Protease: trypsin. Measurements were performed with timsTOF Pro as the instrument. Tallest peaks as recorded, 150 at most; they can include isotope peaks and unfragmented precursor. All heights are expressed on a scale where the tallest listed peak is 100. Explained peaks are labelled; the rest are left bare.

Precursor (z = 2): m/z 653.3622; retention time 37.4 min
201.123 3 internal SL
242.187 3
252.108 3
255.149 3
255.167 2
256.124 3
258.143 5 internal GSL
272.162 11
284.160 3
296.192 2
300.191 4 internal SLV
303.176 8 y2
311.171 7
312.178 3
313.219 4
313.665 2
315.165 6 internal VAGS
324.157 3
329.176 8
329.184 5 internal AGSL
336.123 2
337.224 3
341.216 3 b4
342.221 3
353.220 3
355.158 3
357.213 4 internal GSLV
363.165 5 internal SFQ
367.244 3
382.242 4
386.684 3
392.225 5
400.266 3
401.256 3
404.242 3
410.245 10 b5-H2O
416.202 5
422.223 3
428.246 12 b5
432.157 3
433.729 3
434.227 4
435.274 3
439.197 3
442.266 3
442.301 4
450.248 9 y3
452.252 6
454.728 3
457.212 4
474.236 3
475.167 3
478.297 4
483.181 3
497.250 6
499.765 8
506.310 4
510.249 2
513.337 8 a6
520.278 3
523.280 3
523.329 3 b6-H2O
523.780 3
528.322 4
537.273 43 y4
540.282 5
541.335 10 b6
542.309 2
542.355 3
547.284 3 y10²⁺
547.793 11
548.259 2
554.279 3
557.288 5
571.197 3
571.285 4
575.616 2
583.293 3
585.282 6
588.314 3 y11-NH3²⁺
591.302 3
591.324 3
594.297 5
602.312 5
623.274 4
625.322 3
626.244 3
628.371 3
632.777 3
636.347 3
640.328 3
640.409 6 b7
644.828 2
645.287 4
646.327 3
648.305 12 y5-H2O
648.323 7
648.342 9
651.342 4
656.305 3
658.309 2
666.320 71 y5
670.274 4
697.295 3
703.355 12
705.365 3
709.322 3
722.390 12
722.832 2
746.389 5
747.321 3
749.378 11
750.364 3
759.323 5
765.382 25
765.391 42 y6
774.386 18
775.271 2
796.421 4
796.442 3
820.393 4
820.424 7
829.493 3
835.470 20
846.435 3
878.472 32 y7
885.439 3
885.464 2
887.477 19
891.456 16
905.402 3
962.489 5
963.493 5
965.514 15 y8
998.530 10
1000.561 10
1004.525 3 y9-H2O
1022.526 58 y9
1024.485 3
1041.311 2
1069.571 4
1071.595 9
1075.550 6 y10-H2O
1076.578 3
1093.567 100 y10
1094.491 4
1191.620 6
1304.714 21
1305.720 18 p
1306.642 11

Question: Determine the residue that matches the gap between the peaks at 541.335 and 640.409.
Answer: Difference 99.074, in line with valine (V) (residue mass 99.068).

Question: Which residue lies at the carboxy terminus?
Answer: Arginine, i.e. R.

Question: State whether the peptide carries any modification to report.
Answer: None to report.

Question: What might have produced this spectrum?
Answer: LVAGSLVESFQR
Match confidence: confident, 99%
Runners-up: n/a
Looks chimeric with: ALLHASELYAAATGPEFAK/3 at m/z 654.01, with b4 = 435.27; b5 = 506.31; y7 = 749.38; y8 = 820.42; b8 = 835.47; y9 = 891.46; y10 = 962.49; b9 = 998.53; b10 = 1069.57